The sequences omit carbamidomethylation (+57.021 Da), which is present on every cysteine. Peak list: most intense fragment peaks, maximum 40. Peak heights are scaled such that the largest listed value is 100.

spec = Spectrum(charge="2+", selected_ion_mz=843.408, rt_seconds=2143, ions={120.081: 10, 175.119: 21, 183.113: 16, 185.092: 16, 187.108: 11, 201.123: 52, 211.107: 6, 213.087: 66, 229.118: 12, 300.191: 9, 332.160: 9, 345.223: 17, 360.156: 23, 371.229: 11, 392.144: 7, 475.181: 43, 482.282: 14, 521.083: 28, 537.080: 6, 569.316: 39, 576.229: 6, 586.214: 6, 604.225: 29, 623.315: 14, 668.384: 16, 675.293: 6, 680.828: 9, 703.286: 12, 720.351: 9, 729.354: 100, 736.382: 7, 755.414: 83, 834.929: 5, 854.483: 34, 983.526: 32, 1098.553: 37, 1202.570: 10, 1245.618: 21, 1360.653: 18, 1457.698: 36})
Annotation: 175.119 y1, 345.223 y3, 482.282 y4, 569.316 y5, 668.384 y6, 755.414 y7, 854.483 y8, 983.526 y9, 1098.553 y10, 1245.618 y11, 623.315 y11 2+, 1360.653 y12, 680.828 y12 2+, 1457.698 y13, 729.354 y13 2+, 229.118 b2, 703.286 b6, 720.351 y13-H2O 2+, 211.107 b2-H2O, 201.123 a2, 185.092 int. PD-CO, 187.108 int. VS, 213.087 int. PD, 360.156 int. PDF, 392.144 int. FDE, 475.181 int. PDFD, 604.225 int. PDFDE, 120.081 Imm-F
ID: EVPDFDEVSVSHGIR (near certain)
Mods: none | Molecular formula: C73H112N20O26 | Monoisotopic mass: 1684.8057 Da | Matched intensity: 87% | Bond coverage: 12 of 14 | From protein: Lipoprotein (MXAN_0022, Q1DGB8) | Position in protein: 52-66 | Stretches of unproven order: E1-V2, G13-I14

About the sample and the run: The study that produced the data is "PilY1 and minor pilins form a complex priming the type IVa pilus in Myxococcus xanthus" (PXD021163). Taxonomy: Myxococcus xanthus DK 1622. Conditions of this sample: strain: DK1622 derivative. The digesting enzyme was trypsin. Source instrument: Q Exactive.